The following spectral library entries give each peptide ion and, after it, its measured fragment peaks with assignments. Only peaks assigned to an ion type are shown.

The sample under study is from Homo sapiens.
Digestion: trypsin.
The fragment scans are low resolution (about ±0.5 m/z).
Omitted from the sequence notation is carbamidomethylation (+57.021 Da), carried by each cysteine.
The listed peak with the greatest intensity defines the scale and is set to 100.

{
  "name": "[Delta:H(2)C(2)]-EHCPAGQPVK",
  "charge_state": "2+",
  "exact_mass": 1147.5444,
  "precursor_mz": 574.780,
  "msms": [[265.0, 5, "a2"], [275.0, 7, "b2-H2O"], [293.0, 30, "b2"], [343.2, 14, "y3"], [425.1, 9, "a3"], [453.1, 49, "b3"], [497.0, 31, "y9^2"], [565.8, 70, "precursor-H2O^2"], [621.3, 3, "b5"], [696.4, 100, "y7"], [697.4, 31, "y7 13C"], [806.3, 18, "b7"], [807.4, 6, "b7 13C"], [839.3, 6, "y8-NH3"], [856.4, 62, "y8"], [857.4, 27, "y8 13C"], [1002.4, 6, "b9"], [1003.4, 4, "b9 13C"]]
}
Match confidence: fairly high